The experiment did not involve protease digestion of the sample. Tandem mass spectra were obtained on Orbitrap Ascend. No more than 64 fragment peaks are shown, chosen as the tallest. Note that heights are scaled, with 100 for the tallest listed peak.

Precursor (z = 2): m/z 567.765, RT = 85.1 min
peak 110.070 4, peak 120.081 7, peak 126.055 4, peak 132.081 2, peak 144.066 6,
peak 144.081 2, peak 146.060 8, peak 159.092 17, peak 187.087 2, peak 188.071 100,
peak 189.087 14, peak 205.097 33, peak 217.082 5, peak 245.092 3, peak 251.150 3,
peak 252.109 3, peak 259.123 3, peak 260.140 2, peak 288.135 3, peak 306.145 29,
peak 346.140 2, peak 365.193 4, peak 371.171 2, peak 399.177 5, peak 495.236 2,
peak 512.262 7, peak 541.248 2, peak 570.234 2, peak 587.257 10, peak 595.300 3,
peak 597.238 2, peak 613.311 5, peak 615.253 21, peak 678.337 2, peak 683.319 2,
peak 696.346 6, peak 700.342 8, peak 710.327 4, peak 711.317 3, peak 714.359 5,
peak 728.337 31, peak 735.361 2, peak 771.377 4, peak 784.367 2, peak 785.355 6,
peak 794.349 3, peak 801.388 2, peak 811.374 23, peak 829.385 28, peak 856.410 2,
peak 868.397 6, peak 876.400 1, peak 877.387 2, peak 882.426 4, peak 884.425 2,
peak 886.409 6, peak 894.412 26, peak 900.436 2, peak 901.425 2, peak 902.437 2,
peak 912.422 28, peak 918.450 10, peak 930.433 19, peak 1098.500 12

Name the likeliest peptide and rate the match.
* DTFNHLTTW 99%

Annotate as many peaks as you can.
* 110.070 = immonium H
* 120.081 = immonium F
* 159.092 = immonium W
* 187.087 = y1-H2O
* 189.087 = a2
* 205.097 = y1
* 217.082 = b2
* 251.150 = internal HL
* 252.109 = internal NH
* 288.135 = y2-H2O
* 306.145 = y2
* 346.140 = b3-H2O
* 365.193 = internal NHL
* 399.177 = internal FNH
* 512.262 = internal FNHL
* 587.257 = a5
* 597.238 = b5-H2O
* 615.253 = b5
* 700.342 = a6
* 710.327 = b6-H2O
* 711.317 = b6-NH3
* 728.337 = b6
* 771.377 = y6
* 801.388 = a7
* 811.374 = b7-H2O
* 829.385 = b7
* 900.436 = y7-H2O
* 901.425 = y7-NH3
* 902.437 = a8
* 912.422 = b8-H2O
* 918.450 = y7
* 930.433 = b8

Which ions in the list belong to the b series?
b2, b5, b6, b7 and b8.

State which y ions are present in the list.
y1, y2, y6 and y7.

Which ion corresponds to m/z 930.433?
The signal at m/z 930.433 corresponds to b8, namely the first 8 residues (DTFNHLTT), charge 1+.